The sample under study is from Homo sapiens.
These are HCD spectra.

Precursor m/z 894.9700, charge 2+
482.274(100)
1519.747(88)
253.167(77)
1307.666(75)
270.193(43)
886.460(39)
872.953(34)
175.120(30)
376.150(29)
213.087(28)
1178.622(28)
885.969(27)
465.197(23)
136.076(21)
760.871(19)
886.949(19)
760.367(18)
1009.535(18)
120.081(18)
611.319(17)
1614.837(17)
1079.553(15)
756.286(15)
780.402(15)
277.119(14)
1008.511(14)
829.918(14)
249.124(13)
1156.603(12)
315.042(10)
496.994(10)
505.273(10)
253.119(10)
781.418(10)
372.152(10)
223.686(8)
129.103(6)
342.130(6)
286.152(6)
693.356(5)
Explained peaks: {"y1": 175.120, "y4": 505.273, "y6": 780.402, "y8": 1008.511, "y9": 1079.553, "y10": 1178.622, "y11": 1307.666, "y13": 1519.747, "y13^2+": 760.367, "b2": 270.193, "b4": 482.274, "b5": 611.319, "b7": 781.418, "b9": 1009.535, "b10": 1156.603, "b12^2+": 693.356, "y2-NH3": 286.152, "y14-NH3^2+": 829.918, "b2-NH3": 253.167, "parent-H2O^2+": 885.969, "parent-NH3^2+": 886.460, "internal-PD": 213.087, "internal-PDE": 342.130, "immonium F": 120.081, "y13^2+ 13C": 760.871}
Match: LRPDEVADLFQTTQR
Reliability: almost certain, 99%
Mods: none
Formula: C77H125N23O26
Theoretical neutral mass: 1787.9166 Da
Precursor mass error: +4.9 ppm
Matched intensity: 75%
Source protein: Bis(5'-adenosyl)-triphosphatase (FHIT, P49789)
Organism: Homo sapiens